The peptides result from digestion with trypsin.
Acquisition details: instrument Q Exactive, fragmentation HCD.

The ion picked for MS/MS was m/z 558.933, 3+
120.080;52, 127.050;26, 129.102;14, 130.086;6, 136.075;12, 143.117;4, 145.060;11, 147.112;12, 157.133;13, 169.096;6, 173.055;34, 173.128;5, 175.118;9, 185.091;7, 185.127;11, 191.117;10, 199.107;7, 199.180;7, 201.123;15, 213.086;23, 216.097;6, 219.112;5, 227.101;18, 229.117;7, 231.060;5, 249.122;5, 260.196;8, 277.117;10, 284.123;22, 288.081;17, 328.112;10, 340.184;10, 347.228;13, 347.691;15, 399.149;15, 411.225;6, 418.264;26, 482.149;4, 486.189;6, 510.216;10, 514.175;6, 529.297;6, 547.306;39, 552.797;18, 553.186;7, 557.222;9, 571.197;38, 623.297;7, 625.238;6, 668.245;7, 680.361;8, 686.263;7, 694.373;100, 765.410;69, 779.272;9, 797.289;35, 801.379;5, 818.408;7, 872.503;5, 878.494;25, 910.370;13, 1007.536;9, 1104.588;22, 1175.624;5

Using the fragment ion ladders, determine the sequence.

Since the precursor at m/z 558.933 has charge 3+, its neutral mass is 1673.777 Da.

y fragments, read from the C-terminus, starting with one water and one proton (19.018):
y1 147.112: +128.094 = K
y2 260.196: +113.084 = L/I
y3 347.228: +87.032 = S
y4 418.264: +71.036 = A
y5 547.306: +129.042 = E
y6 694.373: +147.067 = F
y7 765.410: +71.037 = A
y8 878.494: +113.084 = L/I
y9 1007.536: +129.042 = E
y10 1104.588: +97.052 = P
y11 1175.624: +71.036 = A
The whole peptide (MH+) lies 499.16 above the last y ion, matching a gap that this step does not resolve

b series, N-terminal residue first, counted from a proton (1.007):
b2 173.055: +172.048 = a gap, perhaps D + G
b3 288.081: +115.026 = D
b? 571.197: +283.116 = a gap, perhaps P + W
b? 668.245: +97.048 = P
b? 797.289: +129.044 = E
b? 910.370: +113.081 = L/I

Given the precursor mass, the b ion at 288.081 and the y ion at 1175.624 break bonds that are 212.09 apart: a gap, perhaps D + P

From these steps alone: [172.048]D[212.09]APELAFEASLK. I and L are not distinguished.

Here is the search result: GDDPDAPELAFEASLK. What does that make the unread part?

GD accounts for the 172.048 gap (calc. 172.048).
PD accounts for the 212.09 gap (calc. 212.080).
Peptide mass: 1673.778 Da (calculated).

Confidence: 99%
Marked peaks: 120.080 -> F immonium, 129.102 -> y1-H2O, 130.086 -> y1-NH3, 145.060 -> a2, 147.112 -> y1, 157.133 -> LA-CO internal, 169.096 -> AP internal, 173.055 -> b2, 185.091 -> DP-CO internal, 185.127 -> LA internal, 191.117 -> AF-CO internal, 199.107 -> PE-CO internal, 201.123 -> y4-NH3++, 213.086 -> DP internal, 219.112 -> AF internal, 227.101 -> PE internal, 231.060 -> DD internal, 249.122 -> FE-CO internal, 260.196 -> y2, 277.117 -> FE internal, 284.123 -> PDA internal, 288.081 -> b3, 328.112 -> DDP internal, 340.184 -> PEL internal, 347.228 -> y3, 347.691 -> y6++, 399.149 -> DPDA internal, 411.225 -> APEL internal, 418.264 -> y4, 482.149 -> b5-H2O, 510.216 -> PDAPE internal, 529.297 -> y5-H2O, 547.306 -> y5, 552.797 -> y10++, 553.186 -> b6-H2O, 571.197 -> b6, 623.297 -> PDAPEL internal, 668.245 -> b7, 694.373 -> y6, 765.410 -> y7, 797.289 -> b8, 878.494 -> y8, 910.370 -> b9, 1007.536 -> y9, 1104.588 -> y10, 1175.624 -> y11